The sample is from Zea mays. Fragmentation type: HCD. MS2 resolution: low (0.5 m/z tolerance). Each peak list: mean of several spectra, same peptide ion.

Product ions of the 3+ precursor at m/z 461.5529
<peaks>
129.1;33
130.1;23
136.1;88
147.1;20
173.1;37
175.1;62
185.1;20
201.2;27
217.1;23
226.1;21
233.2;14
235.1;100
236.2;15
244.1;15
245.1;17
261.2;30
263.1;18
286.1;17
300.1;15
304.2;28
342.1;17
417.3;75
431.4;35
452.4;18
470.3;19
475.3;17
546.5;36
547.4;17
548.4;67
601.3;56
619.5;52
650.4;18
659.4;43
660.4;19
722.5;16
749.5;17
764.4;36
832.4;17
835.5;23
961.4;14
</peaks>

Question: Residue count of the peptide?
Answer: 11 residues long.

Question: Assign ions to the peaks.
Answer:
175.1: y1+ +R
304.2: y2+ +E
417.3: y3+ +L
548.4: y4+ +M
619.5: y5+ +A
226.1: b2+ +KP
470.3: b4+ +DE
601.3: b5+ +M
764.4: b6+ +Y
835.5: b7+ +A
286.1: y2-H2O+
452.4: b4-H2O+
136.1: Imm-Y

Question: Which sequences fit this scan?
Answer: KPDEMYAMLER
Conf.: 99%
Close rivals: nothing close

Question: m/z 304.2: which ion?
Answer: m/z 304.2: y2+, the last 2 residues (ER), charge 1+.